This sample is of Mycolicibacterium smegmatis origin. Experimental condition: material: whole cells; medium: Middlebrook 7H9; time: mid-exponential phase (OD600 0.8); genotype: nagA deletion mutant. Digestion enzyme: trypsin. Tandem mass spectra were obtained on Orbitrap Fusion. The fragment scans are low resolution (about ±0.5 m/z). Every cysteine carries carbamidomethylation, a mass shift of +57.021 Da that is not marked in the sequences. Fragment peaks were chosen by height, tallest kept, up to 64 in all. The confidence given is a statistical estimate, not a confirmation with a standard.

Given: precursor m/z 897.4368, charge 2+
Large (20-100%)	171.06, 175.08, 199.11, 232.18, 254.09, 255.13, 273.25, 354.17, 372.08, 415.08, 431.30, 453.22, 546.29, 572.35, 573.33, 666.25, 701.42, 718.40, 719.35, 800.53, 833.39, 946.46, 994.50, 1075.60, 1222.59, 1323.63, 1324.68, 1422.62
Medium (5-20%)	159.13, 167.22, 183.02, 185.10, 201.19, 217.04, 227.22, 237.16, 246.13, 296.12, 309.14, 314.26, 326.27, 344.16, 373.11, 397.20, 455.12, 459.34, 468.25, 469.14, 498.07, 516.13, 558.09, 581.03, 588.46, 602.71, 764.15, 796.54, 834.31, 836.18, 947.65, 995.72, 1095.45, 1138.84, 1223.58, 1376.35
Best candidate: GGGTVVTFELDGDDGKAR [0.99]
Backbone bonds with an ion: 12 of 17 | Species: Mycolicibacterium smegmatis | Measured neutral mass: 1792.859 Da
Peaks accounted for:
175.08 → y1
246.13 → y2
431.30 → y4
546.29 → y5
718.40 → y7
833.39 → y8
946.46 → y9
1075.60 → y10
1222.59 → y11
1323.63 → y12
1422.62 → y13
273.25 → b4
372.08 → b5
572.35 → b7
719.35 → b8
255.13 → b4-H2O
354.17 → b5-H2O
453.22 → b6-H2O
701.42 → b8-H2O
344.16 → a5
573.33 → b7 isotope
834.31 → y8 isotope
947.65 → y9 isotope
1223.58 → y11 isotope
1324.68 → y12 isotope